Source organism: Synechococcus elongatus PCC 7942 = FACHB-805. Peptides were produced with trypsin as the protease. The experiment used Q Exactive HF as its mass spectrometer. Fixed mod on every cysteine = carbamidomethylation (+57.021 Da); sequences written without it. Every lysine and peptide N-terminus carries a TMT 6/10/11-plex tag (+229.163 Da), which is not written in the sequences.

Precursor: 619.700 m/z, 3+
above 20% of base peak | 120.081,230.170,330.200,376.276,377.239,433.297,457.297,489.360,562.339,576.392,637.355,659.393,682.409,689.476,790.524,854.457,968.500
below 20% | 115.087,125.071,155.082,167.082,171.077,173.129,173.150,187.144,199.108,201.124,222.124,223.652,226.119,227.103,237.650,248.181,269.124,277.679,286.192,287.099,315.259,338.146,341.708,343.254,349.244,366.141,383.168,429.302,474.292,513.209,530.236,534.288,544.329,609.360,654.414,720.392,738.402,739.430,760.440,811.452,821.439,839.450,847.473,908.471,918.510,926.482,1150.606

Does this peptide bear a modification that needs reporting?
No, none to report.

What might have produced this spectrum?
LNPQGDNVTLSLK
Confidence in the match: 99%
Other possibilities: nothing close

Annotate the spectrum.
230.170 -> tag ion | 287.099 -> internal GDN | 315.259 -> a1 | 343.254 -> b1 | 376.276 -> y1 | 429.302 -> a2 | 457.297 -> b2 | 489.360 -> y2 | 576.392 -> y3 | 654.414 -> a4 | 682.409 -> b4 | 689.476 -> y4 | 739.430 -> b5 | 790.524 -> y5 | 854.457 -> b6 | 968.500 -> b7 | 1150.606 -> b9-H2O
Probable second peptide in the scan: FPYTTSTPGNNFASTPEGK/4 at m/z 619.32, with 433.297 -> y2 | 474.292 -> b2 | 562.339 -> y3 | 637.355 -> b3 | 659.393 -> y4 | 738.402 -> b4 | 760.440 -> y5 | 839.450 -> b5 | 847.473 -> y6 | 918.510 -> y7 | 926.482 -> b6